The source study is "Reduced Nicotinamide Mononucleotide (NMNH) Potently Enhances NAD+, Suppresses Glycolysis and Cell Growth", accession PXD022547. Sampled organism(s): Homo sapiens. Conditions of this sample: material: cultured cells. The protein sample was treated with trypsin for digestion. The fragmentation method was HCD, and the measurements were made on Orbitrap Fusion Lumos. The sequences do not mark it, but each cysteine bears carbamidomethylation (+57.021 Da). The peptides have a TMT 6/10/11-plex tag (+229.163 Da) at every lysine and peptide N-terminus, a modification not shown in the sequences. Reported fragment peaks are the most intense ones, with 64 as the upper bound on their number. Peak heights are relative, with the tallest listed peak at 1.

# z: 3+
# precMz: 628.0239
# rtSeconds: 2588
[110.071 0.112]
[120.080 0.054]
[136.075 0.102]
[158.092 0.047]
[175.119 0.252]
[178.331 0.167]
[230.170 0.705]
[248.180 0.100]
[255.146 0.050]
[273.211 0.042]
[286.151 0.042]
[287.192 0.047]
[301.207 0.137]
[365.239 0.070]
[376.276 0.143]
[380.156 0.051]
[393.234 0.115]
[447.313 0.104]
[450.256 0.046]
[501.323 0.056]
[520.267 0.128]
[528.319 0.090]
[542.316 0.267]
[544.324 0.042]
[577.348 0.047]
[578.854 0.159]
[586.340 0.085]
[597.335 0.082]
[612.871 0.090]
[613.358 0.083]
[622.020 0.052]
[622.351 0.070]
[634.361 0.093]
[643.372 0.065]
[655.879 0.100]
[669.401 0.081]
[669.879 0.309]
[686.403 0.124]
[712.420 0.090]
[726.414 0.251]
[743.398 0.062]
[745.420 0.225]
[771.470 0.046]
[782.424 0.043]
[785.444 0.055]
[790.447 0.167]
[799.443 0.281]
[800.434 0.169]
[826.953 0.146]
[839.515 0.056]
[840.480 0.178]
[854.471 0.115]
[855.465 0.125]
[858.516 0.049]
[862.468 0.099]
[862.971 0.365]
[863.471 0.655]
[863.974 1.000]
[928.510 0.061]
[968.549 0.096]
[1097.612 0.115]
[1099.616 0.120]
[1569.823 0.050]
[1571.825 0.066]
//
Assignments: 175.12 y1; 544.32 y4; 799.44 y7; 578.85 y8²⁺; 643.37 y9²⁺; 745.42 y11²⁺; 393.23 b1; 450.26 b2; 542.32 b5²⁺; 634.36 b7²⁺; 669.88 b8²⁺; 726.41 b9²⁺; 790.45 b10²⁺; 854.47 b11²⁺; 158.09 y1-NH3; 286.15 y2-NH3; 782.42 y7-NH3; 365.24 a1; 622.02 precursor-H2O³⁺; 622.35 precursor-NH3³⁺; 120.08 imm. F; 136.08 imm. Y; 230.17 whole tag
Potential peptides:
* YGFEKPSAIQQR - near certain, 99%
Modifications: only the fixed ones
Monoisotopic mass: 1881.0514 Da
Share of listed intensity explained: 39%
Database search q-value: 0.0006
Precursor neutral mass: 1881.050 Da
Termini: one end was not made by the enzyme
Order taken from the database: P6-S7